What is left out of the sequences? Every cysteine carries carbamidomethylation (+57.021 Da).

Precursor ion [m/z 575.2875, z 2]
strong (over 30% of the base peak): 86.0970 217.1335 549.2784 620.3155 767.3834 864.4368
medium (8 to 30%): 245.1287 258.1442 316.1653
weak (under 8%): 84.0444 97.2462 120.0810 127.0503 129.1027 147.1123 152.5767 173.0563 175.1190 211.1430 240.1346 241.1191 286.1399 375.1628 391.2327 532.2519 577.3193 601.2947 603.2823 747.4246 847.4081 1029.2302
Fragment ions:
mz,ion
175.1190,y1 +R
549.2784,y4 +PYN
620.3155,y5 +A
767.3834,y6 +F
864.4368,y7 +P
173.0563,b2 +N[Deamidated]G
286.1399,b3 +I
601.2947,b6 +PFA
532.2519,y4-NH3
847.4081,y7-NH3
258.1442,a3
211.1430,internal-IP
217.1335,internal-PF-CO
245.1287,internal-PF
316.1653,internal-PFA
86.0970,imm. L/I
120.0810,imm. F
Call: N[Deamidated]GIPFAPYNR
P(correct): 0.98
Modifications: deamidation on N1; Formula: C53H76N14O15; Mass error: -0.9 ppm; Observed mass: 1148.560 Da; Order not shown by the fragments: N1-G2, P7-N9

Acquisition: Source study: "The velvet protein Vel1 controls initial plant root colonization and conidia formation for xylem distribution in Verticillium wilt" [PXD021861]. organism=Verticillium dahliae JR2. enzyme=trypsin. Instrument | Q Exactive HF. Processing: isotope clusters collapsed and converted to charge 1; other peaks left as measured.